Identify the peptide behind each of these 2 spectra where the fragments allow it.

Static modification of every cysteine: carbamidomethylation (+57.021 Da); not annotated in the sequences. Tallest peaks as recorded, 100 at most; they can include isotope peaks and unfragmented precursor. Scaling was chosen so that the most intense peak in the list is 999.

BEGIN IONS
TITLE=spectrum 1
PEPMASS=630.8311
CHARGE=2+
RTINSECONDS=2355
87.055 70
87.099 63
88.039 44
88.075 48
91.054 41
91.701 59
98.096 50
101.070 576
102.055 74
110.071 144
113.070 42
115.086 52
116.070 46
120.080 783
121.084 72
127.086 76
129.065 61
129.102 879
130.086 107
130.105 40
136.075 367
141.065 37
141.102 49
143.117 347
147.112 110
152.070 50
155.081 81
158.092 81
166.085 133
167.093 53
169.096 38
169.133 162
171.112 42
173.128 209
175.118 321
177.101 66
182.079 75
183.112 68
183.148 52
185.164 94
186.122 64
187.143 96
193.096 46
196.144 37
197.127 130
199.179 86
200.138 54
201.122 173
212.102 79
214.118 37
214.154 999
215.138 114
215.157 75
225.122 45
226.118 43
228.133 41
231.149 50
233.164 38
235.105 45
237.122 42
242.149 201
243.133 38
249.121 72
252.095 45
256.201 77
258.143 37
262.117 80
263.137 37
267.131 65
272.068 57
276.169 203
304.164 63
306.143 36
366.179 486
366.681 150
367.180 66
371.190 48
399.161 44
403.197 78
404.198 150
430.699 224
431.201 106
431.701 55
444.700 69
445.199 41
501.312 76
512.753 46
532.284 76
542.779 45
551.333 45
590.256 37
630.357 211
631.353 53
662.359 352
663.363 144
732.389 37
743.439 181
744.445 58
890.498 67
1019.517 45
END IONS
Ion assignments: nothing assigned
Likeliest peptide: no peptide assigned

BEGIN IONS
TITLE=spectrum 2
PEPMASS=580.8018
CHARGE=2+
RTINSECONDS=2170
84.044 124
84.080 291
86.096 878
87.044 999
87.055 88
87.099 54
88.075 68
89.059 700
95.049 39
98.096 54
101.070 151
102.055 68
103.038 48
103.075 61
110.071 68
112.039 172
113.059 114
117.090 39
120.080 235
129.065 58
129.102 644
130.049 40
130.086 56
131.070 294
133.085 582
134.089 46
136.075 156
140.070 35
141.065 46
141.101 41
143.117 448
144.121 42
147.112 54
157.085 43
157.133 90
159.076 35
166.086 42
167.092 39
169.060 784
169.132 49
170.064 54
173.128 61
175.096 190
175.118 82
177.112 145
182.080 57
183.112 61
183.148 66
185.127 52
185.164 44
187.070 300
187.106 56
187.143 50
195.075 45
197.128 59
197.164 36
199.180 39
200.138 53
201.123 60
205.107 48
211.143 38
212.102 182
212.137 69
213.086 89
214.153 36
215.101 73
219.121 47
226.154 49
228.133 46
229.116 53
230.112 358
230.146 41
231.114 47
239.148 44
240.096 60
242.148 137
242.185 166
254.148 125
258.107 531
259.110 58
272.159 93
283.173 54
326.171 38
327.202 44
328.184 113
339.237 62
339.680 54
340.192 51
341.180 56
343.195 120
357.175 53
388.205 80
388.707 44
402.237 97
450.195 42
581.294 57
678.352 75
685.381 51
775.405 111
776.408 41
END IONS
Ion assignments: nothing assigned
Likeliest peptide: unknown

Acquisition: Runs compare knockout and wild-type samples across two acquisition batches. The later batch pairs liver and lung samples from individual knockout and wild-type animals; the earlier batch splits samples into H and L groups. Proteolysis: trypsin. Fragmentation was done with HCD.